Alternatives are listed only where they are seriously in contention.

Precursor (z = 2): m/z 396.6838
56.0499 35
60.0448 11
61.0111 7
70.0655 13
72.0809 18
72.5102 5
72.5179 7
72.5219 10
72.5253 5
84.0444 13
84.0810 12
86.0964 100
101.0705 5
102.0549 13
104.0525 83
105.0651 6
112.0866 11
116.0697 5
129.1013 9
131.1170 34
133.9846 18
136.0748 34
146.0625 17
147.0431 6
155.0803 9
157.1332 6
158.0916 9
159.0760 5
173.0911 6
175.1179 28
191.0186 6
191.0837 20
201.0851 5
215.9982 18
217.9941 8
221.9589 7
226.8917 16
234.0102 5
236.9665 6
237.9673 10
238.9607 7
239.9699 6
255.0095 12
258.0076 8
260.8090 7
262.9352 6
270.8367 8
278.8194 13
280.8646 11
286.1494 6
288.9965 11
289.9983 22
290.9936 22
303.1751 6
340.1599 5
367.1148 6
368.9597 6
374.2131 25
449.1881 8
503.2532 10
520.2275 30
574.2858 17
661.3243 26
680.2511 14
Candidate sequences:
  MSAEAQR, probability 99%
Molecular formula: C30H53N11O12S
Calculated mass: 791.3596 Da
Error: -8.2 ppm
Bond coverage: 6 of 6
Protein match: Lipoprotein (NITMOv2_3711, A0A0K2GGL1)
Residues: 111-117
Taxon: Nitrospira moscoviensis
Order not shown by the fragments: none
Fragment annotation: 175.12 y1+ +R, 303.18 y2+ +Q, 374.21 y3+ +A, 503.25 y4+ +E, 574.29 y5+ +A, 661.32 y6+ +S, 158.09 y1-NH3+, 286.15 y2-NH3+, 191.08 a2+, 60.04 imm. S, 84.04 imm. E-H2O, 101.07 imm. Q, 102.05 imm. E, 104.05 imm. M, 112.09 imm. R-NH3

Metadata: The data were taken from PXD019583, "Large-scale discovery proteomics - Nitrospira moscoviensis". Species of origin: Nitrospira moscoviensis. Recorded for this sample: run type: fraction series; strain: M-1; genome: NZ_CP011801.1; material: cells; medium: NOB mineral salts medium with nitrite; setting: membrane bioreactor, steady state; extract: soluble protein fraction, high pH reversed-phase fractionated; fraction: high pH fraction 1. Protein digestion was performed with trypsin. Instrument | Q Exactive.